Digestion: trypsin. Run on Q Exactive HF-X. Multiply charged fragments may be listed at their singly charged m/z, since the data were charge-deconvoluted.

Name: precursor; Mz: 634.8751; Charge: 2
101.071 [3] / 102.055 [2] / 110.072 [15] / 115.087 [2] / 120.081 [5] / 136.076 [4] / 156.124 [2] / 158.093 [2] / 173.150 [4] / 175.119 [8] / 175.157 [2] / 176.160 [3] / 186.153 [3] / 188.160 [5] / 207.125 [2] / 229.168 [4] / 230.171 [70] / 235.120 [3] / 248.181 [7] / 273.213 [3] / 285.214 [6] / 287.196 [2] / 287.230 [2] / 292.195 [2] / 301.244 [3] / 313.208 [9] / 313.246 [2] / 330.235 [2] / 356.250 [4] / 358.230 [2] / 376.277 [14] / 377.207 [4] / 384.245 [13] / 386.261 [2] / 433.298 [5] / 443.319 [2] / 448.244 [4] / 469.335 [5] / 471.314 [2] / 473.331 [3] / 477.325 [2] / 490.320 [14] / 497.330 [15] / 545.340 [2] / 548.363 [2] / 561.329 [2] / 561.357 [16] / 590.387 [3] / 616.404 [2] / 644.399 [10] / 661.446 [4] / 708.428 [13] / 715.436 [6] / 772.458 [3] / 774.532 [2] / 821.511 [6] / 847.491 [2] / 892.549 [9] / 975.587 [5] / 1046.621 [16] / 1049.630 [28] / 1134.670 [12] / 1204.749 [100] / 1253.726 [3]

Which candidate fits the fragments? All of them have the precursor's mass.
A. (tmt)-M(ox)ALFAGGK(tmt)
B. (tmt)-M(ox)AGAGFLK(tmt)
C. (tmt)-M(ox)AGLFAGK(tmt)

(tmt)-M(ox)ALFAGGK(tmt), choice A.

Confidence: confident, 99%
What each peak is:
- 230.171: tag ion
- 561.357: y4
- 497.330: b3-CH4SO
- 490.320: y3
- 376.277: y1
- 384.245: b2-CH4SO
- 708.428: y5
- 644.399: b4-CH4SO
- 892.549: y7
- 715.436: b5-CH4SO
- 821.511: y6
- 433.298: y2
- 120.081: imm. F
- 377.207: b1
- 448.244: b2
- 772.458: b6-CH4SO
- 561.329: b3